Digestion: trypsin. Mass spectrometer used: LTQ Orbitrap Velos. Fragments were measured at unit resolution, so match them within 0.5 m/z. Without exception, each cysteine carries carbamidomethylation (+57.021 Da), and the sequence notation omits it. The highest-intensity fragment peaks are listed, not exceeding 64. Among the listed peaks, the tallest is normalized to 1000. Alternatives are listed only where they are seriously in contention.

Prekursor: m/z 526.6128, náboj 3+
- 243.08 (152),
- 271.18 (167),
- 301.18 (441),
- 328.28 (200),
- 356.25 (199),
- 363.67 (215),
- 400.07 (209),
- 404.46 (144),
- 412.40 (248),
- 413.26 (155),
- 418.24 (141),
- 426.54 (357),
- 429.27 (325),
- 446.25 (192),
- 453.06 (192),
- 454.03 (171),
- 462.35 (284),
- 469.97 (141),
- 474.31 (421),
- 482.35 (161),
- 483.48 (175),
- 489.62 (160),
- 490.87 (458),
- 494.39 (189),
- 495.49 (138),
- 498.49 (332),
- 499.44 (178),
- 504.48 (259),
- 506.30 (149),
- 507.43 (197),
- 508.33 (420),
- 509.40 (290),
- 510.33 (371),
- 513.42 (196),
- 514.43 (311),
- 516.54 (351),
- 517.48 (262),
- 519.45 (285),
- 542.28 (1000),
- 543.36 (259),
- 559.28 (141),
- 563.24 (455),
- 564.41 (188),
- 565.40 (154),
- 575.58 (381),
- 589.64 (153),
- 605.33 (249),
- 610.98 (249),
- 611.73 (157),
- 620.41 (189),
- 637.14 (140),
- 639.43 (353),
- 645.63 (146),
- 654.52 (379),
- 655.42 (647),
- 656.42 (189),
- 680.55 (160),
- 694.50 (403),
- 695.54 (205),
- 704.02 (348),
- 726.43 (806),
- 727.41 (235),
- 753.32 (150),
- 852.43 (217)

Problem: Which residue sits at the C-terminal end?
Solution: It is lysine (K).

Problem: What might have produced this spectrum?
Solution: GNVEYW[Trp->Kynurenin]VALIQPGK [0.90]

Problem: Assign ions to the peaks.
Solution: 542.28 (y5) | 726.43 (y7) | 655.42 (y6) | 563.24 (b5) | 301.18 (y3) | 508.33 (y9^2+) | 575.58 (b10^2+) | 654.52 (y11^2+) | 426.54 (b7^2+) | 639.43 (b11^2+) | 704.02 (y12^2+) | 429.27 (y4) | 462.35 (b8^2+) | 543.36 (y5 M+1) | 727.41 (y7 M+1) | 852.43 (b7) | 363.67 (y7^2+) | 656.42 (y6 M+1) | 564.41 (b5 M+1) | 271.18 (b3) | 753.32 (b6)

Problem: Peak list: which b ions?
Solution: b3, b5, b6, b7, b8, b10 and b11.

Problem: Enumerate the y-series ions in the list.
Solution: y3, y4, y5, y6, y7, y9, y11 and y12.

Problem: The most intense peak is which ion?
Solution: The m/z 542.28 peak is y5, meaning the last 5 residues (IQPGK), charge 1+.